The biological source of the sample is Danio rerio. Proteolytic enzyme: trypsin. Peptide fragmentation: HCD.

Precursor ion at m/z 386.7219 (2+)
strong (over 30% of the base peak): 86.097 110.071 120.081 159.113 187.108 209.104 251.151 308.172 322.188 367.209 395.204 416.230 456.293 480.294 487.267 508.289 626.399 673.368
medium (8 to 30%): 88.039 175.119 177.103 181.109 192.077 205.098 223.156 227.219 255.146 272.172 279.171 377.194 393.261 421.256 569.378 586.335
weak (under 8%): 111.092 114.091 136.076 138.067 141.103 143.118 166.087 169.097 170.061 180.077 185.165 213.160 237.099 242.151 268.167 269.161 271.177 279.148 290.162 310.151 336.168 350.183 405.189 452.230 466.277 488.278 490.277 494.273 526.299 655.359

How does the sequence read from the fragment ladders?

Precursor m/z 386.7219 at 2+ works out to 771.429 Da neutral mass.

y series | from C-terminus | start H2O + H+ (19.018):
y1 166.087: +147.069 = F
y2 279.171: +113.084 = L/I
y3 416.230: +137.059 = H
y4 487.267: +71.037 = A
y5 586.335: +99.068 = V
y6 673.368: +87.033 = S
Whole peptide (MH+) minus the last y ion: 99.07 = V

b ladder from the N-terminus, baseline proton = 1.007:
b2 187.108: +186.101 = possibly S + V
b 494.273: +307.165 = a gap, left open
Last b ion to MH+ minus water: 260.15 = possibly F + L/I

For the matched peptide, VSVAHLF, the calculated mass is 771.428 Da. The steps do not tell L from I, so the letters chosen there are not shown by the ladders.

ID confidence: 99%
Fragment matches: 395.20 internal SVAH, 120.08 imm(F), 110.07 imm(H), 86.10 imm(L/I), 159.11 a2, 308.17 internal VAH, 209.10 internal AH, 673.37 y6, 416.23 y3, 251.15 internal HL, 187.11 b2, 487.27 y4, 322.19 internal AHL, 586.34 y5, 421.26 internal VAHL, 181.11 internal AH-CO, 223.16 internal HL-CO, 279.17 y2, 166.09 y1, 655.36 y6-H2O, 169.10 b2-H2O, 466.28 a5, 494.27 b5, 268.17 b3-H2O